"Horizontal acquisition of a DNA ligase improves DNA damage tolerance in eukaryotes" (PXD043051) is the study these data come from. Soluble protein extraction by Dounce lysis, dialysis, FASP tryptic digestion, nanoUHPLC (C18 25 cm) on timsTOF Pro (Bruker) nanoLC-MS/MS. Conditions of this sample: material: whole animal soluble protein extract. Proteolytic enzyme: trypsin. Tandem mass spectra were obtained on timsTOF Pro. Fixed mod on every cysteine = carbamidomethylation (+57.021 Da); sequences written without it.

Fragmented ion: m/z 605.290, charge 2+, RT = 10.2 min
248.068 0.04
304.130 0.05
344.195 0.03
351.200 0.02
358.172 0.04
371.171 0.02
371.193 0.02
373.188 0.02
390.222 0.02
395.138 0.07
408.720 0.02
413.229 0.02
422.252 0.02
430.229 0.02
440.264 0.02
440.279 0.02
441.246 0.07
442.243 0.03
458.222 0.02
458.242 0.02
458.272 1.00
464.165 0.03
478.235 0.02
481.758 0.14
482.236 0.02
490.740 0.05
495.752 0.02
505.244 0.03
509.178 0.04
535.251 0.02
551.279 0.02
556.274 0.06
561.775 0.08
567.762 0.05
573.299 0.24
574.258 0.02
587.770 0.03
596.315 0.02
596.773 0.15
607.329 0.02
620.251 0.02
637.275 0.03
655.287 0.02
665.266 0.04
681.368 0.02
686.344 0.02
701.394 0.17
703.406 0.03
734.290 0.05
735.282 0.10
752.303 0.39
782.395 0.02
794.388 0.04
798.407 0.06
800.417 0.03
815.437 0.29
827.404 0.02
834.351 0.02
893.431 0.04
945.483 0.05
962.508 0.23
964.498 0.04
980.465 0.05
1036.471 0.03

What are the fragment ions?
458.272 (y4); 573.299 (y5 +D); 701.394 (y6 +K); 351.200 (y6^2+); 815.437 (y7 +N); 962.508 (y8 +F); 481.758 (y8^2+); 561.775 (y9^2+ +C); 248.068 (b2 +SC); 395.138 (b3 +F); 509.178 (b4 +N); 637.275 (b5 +K); 752.303 (b6 +D); 344.195 (y3-17); 440.264 (y4-18); 441.246 (y4-17); 556.274 (y5-17); 798.407 (y7-17); 945.483 (y8-17); 620.251 (b5-17); 734.290 (b6-18); 735.282 (b6-17); 596.773 (p-17^2+); 358.172 (int(NKD))

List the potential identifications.
SCFNKDPSVR
Estimated confidence: 99%

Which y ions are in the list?
y4, y5, y6, y7, y8 and y9.

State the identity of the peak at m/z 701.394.
For m/z 701.394, the assignment is y6: the last 6 residues (KDPSVR), charge 1+.

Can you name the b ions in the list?
b2, b3, b4, b5 and b6.